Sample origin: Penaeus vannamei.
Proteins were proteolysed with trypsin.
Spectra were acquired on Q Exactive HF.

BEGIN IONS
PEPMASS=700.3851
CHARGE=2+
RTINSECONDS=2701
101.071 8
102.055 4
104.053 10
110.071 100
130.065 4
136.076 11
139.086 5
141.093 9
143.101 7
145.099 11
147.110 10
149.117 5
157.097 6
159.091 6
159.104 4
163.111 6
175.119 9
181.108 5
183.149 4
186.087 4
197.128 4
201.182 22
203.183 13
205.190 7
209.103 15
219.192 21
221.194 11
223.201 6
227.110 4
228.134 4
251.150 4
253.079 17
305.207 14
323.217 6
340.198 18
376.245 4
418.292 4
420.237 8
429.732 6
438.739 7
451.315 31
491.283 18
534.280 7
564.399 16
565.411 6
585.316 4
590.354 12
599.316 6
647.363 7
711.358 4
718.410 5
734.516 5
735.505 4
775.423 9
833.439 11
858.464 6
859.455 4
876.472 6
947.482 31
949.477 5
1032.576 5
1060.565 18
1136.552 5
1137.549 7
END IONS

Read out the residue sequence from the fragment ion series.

Precursor m/z 700.3851 at 2+ works out to 1398.756 Da neutral mass.

b series, reading in from the N-terminus, initial value a proton (1.007):
b1 491.283: +490.276 = W with the terminal +304.21
b2 590.354: +99.071 = V
b3 718.410: +128.056 = Q
b4 833.439: +115.029 = D
b5 947.482: +114.043 = N
b6 1060.565: +113.083 = L/I
Last b -> MH+ - H2O (whole peptide): 321.19 = a stretch of undetermined residues

What the steps support is (itraq8)-WVQDNL[321.19 Da]; they leave the rest open. Mass does not tell L from I, so L stands for either.

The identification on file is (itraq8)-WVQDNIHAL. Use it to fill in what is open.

HAL accounts for the 321.19 gap (calc. 321.180).
The peptide's calculated mass is 1398.756 Da.

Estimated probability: 0.99
Matched peaks:
- 101.071: Imm-Q
- 110.071: Imm-H
- 159.091: Imm-W
- 340.198: y3
- 491.283: b1
- 590.354: b2
- 599.316: b7++
- 718.410: b3
- 833.439: b4
- 947.482: b5
- 1032.576: a6
- 1060.565: b6